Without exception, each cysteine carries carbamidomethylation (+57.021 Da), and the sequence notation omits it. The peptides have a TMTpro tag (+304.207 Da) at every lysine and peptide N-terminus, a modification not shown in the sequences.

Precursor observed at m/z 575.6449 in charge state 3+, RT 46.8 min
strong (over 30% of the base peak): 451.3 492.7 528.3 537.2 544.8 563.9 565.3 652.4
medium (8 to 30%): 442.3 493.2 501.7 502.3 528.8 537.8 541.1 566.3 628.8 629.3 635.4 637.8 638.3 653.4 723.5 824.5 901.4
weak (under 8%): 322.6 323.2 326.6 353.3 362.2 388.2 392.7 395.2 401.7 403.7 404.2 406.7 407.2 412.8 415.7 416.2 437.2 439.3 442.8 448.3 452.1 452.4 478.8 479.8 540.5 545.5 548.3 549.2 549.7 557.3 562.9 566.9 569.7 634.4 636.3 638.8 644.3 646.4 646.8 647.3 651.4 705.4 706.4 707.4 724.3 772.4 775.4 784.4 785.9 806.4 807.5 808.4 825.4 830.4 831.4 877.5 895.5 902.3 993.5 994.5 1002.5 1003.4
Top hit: HDSWATASNK
Match probability: 99%
Formula: C63[13C]14H119N17[15N]4O23; Calculated mass: 1723.9139 Da; Matched intensity: 56%; Residues the ladder does not order: none
Assignments: 528.3 b7-H2O++, 451.3 y1, 652.4 y3, 492.7 b6-H2O++, 537.2 b7++, 565.3 y2, 501.7 b6++, 628.8 b9-H2O++, 723.5 y4, 637.8 b9++, 653.4 y3 isotope, 635.4 y3-NH3, 824.5 y5, 901.4 b5, 566.3 y2 isotope, 442.3 b1, 415.7 b4++, 412.8 y5++, 830.4 b4, 644.3 b3, 548.3 y2-NH3, 557.3 b2, 807.5 y5-NH3, 634.4 y3-H2O, 705.4 y4-H2O, 806.4 y5-H2O, 724.3 y4 isotope, 825.4 y5 isotope, 902.3 b5 isotope, 808.4 y5-NH3 isotope, 831.4 b4 isotope, 452.1 y1 isotope, 636.3 y3-NH3 isotope

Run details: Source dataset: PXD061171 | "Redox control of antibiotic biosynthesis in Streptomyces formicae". Sample from Streptomyces formicae. Digestion: trypsin. Spectra from Orbitrap Eclipse, fragmentation method CID. Fragment m/z values are accurate only to about 0.5.